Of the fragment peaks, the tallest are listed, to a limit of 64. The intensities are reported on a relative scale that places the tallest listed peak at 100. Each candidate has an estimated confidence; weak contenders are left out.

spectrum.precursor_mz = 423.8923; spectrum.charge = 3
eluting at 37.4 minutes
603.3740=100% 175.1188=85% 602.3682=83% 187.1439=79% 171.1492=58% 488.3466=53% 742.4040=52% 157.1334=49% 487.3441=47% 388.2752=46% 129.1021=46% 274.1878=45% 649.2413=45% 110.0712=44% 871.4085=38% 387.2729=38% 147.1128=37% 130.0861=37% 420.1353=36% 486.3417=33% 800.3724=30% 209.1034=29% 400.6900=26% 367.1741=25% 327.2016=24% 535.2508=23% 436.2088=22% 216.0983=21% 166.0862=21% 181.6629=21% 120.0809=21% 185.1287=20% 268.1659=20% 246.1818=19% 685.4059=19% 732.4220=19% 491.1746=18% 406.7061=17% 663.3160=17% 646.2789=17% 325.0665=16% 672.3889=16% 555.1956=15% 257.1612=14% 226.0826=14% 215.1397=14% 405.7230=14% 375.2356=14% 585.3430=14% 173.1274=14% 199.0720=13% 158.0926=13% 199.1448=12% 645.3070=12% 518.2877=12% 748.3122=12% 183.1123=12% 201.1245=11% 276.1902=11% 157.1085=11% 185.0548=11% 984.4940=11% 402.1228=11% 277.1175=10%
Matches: {"LATIAHQC[+57.0215]EVK": "very high, 99%"}
Theoretical neutral mass: 1268.6547 Da | Precursor error: +0.3 ppm | Share of listed intensity explained: 26% | Cleavages seen: 8 of 10 | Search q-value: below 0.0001 | Protein: Uncharacterized protein Rv2082 (Rv2082, Q10690) | Measured neutral mass: 1268.655 Da
Identified fragments: immonium H (110.0712), y1-H2O (129.1021), y1-NH3 (130.0861), y1 (147.1128), a2 (157.1334), b2 (185.1287), y2 (246.1818), b3-H2O (268.1659), y6²⁺ (400.6900), y7²⁺ (436.2088), y4 (535.2508), int(HQC[+57.0215]E) (555.1956), y5-H2O (645.3070), y5 (663.3160), y6 (800.3724), y7 (871.4085), y8 (984.4940)

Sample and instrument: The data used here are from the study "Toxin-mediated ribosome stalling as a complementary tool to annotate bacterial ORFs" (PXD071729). Sample organism: Mycobacterium tuberculosis H37Rv. Digestion protease: trypsin. Which instrument? Orbitrap Eclipse.